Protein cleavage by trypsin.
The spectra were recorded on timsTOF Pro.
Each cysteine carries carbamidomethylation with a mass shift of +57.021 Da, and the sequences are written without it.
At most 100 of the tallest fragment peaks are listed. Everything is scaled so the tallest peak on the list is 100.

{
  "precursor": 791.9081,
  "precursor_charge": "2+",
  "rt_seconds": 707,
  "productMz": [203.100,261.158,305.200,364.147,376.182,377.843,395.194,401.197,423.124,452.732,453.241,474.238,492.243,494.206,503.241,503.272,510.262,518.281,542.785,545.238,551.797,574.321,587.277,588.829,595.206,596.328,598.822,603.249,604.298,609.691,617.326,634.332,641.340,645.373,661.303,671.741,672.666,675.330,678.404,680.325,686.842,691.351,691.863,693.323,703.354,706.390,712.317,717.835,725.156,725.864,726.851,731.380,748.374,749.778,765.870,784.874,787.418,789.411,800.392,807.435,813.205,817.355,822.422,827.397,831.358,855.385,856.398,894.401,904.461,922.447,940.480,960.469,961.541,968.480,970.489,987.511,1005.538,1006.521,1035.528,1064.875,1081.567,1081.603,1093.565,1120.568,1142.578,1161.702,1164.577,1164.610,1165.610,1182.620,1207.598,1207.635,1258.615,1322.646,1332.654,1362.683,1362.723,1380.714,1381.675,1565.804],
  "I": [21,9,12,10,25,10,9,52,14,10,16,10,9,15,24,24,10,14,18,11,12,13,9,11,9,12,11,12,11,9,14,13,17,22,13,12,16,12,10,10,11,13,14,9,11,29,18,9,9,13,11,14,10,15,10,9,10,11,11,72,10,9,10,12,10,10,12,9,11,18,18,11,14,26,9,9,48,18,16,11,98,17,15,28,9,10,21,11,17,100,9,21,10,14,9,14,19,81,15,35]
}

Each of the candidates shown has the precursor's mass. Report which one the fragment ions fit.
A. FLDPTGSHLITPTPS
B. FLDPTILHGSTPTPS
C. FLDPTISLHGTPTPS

FLDPTGSHLITPTPS, candidate A. How many b and y ions does each candidate match? 11 for A, 9 for B and 9 for C.

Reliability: very high, 99%
Interpreted peaks:
ion	m/z
b11	1182.620
b10	1081.567
b13	1380.714
y4	401.197
b9	968.480
b3	376.182
y2	203.100
y12	1207.635
b13-H2O	1362.723
a9	940.480
y13	1322.646
a8	827.397
b11-H2O	1164.610
b8	855.385
b2	261.158